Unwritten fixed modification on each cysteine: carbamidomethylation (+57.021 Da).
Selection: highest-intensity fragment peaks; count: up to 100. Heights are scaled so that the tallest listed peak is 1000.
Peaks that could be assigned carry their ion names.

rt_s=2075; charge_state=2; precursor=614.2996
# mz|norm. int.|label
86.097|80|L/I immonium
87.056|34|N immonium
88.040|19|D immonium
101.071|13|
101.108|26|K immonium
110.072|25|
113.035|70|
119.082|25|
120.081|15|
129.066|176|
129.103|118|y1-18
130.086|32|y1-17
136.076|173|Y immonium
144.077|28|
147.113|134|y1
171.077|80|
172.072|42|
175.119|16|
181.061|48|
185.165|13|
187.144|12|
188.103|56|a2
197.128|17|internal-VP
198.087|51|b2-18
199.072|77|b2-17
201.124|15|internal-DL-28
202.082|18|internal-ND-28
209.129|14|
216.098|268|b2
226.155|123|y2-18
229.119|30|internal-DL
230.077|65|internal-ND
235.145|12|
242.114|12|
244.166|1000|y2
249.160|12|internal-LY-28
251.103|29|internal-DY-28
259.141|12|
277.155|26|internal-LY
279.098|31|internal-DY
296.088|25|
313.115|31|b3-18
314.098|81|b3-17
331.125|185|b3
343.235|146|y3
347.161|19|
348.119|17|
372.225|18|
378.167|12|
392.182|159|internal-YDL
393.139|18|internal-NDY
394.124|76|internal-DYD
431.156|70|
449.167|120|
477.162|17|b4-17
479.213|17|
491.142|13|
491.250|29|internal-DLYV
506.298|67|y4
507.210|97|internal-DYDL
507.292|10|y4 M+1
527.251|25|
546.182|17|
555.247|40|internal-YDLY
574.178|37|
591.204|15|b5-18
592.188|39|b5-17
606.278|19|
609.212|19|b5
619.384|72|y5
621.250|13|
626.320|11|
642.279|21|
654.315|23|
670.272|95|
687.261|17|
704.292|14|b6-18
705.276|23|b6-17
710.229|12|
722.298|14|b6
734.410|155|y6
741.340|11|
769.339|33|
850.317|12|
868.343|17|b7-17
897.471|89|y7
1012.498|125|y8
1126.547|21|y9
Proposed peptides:
1. TNDYDLYVPK 99%
Modified residues: none; Monoisotopic mass: 1226.5819 Da; Error: +2.2 ppm; Share of listed intensity explained: 76%; Precursor neutral mass: 1226.585 Da; Residues whose order the peaks leave open: none

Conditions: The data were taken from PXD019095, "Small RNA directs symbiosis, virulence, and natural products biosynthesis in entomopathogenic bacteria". The sample was obtained from Photorhabdus laumondii. The peptides come from proteins digested with trypsin. Instrument of acquisition: Q Exactive.